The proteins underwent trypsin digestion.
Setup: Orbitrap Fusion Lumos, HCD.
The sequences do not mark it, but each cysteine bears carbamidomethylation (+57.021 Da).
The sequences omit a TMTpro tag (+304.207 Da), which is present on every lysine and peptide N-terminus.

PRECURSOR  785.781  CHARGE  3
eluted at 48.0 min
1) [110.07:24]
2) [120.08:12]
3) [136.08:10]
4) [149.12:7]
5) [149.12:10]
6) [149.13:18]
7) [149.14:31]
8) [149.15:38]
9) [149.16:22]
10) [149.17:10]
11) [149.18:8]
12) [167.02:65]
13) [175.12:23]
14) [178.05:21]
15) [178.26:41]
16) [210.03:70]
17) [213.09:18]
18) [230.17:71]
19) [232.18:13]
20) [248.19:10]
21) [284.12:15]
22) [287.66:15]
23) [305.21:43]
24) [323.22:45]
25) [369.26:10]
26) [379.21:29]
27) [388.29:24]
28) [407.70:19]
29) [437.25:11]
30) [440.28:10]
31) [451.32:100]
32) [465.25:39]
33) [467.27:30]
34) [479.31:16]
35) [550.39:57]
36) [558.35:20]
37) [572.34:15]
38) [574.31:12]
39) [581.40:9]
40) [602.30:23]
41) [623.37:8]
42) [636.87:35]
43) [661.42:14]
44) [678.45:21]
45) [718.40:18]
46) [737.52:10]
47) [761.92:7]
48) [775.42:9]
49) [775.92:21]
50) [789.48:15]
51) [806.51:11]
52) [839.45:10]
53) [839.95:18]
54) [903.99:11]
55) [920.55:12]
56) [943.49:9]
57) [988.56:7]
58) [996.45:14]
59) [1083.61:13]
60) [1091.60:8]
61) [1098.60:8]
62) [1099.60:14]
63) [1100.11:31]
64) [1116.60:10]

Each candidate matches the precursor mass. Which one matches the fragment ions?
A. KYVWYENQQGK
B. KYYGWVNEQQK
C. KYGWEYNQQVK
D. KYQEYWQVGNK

Option C: KYGWEYNQQVK. Tally of matched b and y ions: 3 for A, 3 for B, 14 for C and 3 for D.

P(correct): 0.99
Peak assignments:
136.08  Y immonium
305.21  intact tag
369.26  b1²⁺
451.32  y1
479.31  b3²⁺
550.39  y2
572.34  b4²⁺
636.87  b5²⁺
661.42  y3-NH3
678.45  y3
718.40  b6²⁺
737.52  b1
775.42  b7²⁺
789.48  y4-NH3
806.51  y4
839.45  b8²⁺
839.95  b8²⁺ M+1
920.55  y5
1083.61  y6